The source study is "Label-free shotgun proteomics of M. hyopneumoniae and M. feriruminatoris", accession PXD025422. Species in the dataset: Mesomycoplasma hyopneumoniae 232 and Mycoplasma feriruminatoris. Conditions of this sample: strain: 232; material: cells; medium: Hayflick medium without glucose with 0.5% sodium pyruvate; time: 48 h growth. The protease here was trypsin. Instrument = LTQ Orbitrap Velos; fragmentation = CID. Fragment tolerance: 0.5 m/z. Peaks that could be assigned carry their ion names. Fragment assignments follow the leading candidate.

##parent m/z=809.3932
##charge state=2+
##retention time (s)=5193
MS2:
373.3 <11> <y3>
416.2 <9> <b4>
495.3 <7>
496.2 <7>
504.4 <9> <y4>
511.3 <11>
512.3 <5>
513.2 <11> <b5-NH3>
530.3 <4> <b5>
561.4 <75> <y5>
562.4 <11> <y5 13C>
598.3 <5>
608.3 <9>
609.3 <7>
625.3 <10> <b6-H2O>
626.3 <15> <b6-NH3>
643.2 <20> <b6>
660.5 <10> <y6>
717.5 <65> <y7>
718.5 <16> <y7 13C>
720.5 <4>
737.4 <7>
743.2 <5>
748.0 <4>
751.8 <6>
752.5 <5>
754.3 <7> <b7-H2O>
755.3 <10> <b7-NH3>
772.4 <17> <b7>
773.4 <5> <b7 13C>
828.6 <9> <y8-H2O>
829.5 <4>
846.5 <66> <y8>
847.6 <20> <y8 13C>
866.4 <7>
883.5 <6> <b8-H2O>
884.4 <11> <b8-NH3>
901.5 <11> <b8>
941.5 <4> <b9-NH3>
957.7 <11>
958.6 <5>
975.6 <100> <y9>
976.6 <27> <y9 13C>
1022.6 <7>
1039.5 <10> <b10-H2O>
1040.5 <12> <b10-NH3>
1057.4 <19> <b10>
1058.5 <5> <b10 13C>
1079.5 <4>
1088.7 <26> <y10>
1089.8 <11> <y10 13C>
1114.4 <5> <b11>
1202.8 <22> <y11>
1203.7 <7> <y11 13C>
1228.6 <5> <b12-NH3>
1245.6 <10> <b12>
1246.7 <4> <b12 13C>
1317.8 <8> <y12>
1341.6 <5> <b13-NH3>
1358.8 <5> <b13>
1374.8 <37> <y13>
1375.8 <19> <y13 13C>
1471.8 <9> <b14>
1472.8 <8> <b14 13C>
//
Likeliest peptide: DQGDNLEEGVGMLIK (0.99)
Chemical formula: C67H112N18O26S | Monoisotopic mass: 1616.7716 Da | Precursor error: +0.2 ppm | Share of listed intensity explained: 87% | Bonds covered: 13 of 14 | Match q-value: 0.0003 | Protein match: DNA-directed RNA polymerase subunit beta (rpoB, Q5ZZS1) | Location: 913-927 | Species: Mesomycoplasma hyopneumoniae | Precursor neutral mass: 1616.772 Da | Stretches of unproven order: D1-Q2